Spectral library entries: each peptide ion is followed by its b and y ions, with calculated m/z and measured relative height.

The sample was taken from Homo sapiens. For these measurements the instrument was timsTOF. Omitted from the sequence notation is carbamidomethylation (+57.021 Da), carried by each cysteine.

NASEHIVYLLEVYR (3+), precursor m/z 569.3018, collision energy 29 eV
437.251	32	y(3)
514.264	25	b(9)^2
539.221	55	b(5)
566.293	100	y(4)
652.305	15	b(6)
652.872	13	y(10)^2
679.377	36	y(5)
717.393	16	y(11)^2
751.373	38	b(7)
760.909	22	y(12)^2
792.461	44	y(6)
796.428	27	y(13)^2
914.437	34	b(8)
955.525	23	y(7)
1027.521	31	b(9)
1054.593	14	y(8)
1140.605	42	b(10)
1167.677	20	y(9)

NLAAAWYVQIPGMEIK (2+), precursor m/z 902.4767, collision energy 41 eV
228.134	28	b(2)
299.171	42	b(3)
370.208	78	b(4)
389.239	16	y(3)
441.246	83	b(5)
520.280	21	y(4)
577.301	33	y(5)
627.325	49	b(6)
674.354	100	y(6)
787.438	46	y(7)
790.388	15	b(7)
889.457	28	b(8)
915.497	31	y(8)
1014.565	19	y(9)
1017.515	21	b(9)
1130.599	33	b(10)
1177.629	37	y(10)
1363.708	58	y(11)
1415.714	14	b(13)
1434.745	20	y(12)
1505.782	28	y(13)
1576.819	19	y(14)

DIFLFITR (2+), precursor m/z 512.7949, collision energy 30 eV
276.167	19	y(2)
376.187	20	b(3)
389.251	20	y(3)
489.271	16	b(4)
536.319	91	y(4)
649.403	81	y(5)
796.472	100	y(6)

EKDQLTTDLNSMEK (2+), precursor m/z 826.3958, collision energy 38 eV
373.172	26	b(3)
407.196	34	y(3)
494.228	44	y(4)
501.230	50	b(4)
608.271	38	y(5)
614.314	63	b(5)
721.355	42	y(6)
816.410	24	b(7)
836.382	47	y(7)
931.437	41	b(8)
937.430	34	y(8)
1038.477	38	y(9)
1044.521	33	b(9)
1151.561	31	y(10)
1158.564	41	b(10)
1245.596	29	b(11)
1279.620	45	y(11)
1394.647	100	y(12)

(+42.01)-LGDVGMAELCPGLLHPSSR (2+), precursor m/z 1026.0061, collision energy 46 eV
349.183	33	y(3)
427.219	56	b(4)
446.236	75	y(4)
484.240	44	b(5)
583.295	88	y(5)
615.281	56	b(6)
686.318	83	b(7)
696.379	78	y(6)
815.360	100	b(8)
928.444	38	b(9)
963.537	53	y(9)
1123.568	56	y(10)
1236.652	70	y(11)
1355.633	66	b(13)
1365.694	45	y(12)
1605.776	29	b(15)
1624.793	25	y(15)

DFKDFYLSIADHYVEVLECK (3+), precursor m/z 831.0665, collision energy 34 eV
307.143	49	y(2)
391.198	37	b(3)
436.186	34	y(3)
465.224	11	b(7)^2
506.225	56	b(4)
588.790	57	y(9)^2
600.800	92	b(10)^2
726.843	33	b(12)^2
781.880	100	y(13)^2
838.422	51	y(14)^2
876.450	45	y(7)
919.953	20	y(15)^2
929.440	39	b(7)
971.965	57	b(16)^2
993.487	57	y(16)^2
1028.507	45	b(17)^2
1039.513	40	y(8)
1051.001	28	y(17)^2
1115.048	33	y(18)^2
1200.594	24	b(10)
1315.620	25	b(11)

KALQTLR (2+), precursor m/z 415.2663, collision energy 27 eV
288.203	11	y(2)
313.223	11	b(3)
389.251	9	y(3)
441.282	7	b(4)
517.309	32	y(4)
542.330	12	b(5)
630.393	50	y(5)
701.430	100	y(6)

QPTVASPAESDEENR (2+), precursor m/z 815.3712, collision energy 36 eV
289.162	69	y(2)
418.204	73	y(3)
426.235	42	b(4)
497.272	59	b(5)
547.247	36	y(4)
584.304	100	b(6)
662.274	61	y(5)
749.306	71	y(6)
878.349	44	y(7)
949.386	44	y(8)
1046.438	66	y(9)
1083.495	77	b(11)
1133.471	68	y(10)
1204.508	39	y(11)
1404.624	16	y(13)